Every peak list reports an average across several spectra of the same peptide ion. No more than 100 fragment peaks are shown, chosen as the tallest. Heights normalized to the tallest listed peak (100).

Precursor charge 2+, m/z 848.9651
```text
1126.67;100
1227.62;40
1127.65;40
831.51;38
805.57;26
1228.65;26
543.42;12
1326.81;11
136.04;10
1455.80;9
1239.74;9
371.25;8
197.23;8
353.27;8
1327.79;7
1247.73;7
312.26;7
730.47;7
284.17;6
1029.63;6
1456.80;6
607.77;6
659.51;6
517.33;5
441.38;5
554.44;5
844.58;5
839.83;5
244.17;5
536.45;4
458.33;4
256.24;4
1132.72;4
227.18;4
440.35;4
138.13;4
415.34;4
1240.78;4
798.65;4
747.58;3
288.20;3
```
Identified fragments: y5 517.33, y7 659.51, y8 730.47, y11 1029.63, y12 1126.67, y13 1239.74, y14 1326.81, y15 1455.80, b3 371.25, b4 458.33, b3-H2O 353.27, b4-H2O 440.35, b4-NH3 441.38, b5-NH3 554.44, a5 543.42, y12 isotope 1127.65, y13 isotope 1240.78, y14 isotope 1327.79, y15 isotope 1456.80
Possible sequences:
1. KLESLPADLAAAVEGGR | secure, 99%
Molecular formula: C73H125N21O25; Backbone bonds with an ion: 8 of 16

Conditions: Source organism: Zea mays. Fragmentation was done with HCD. Fragment masses are of low resolution, good to about 0.5 m/z.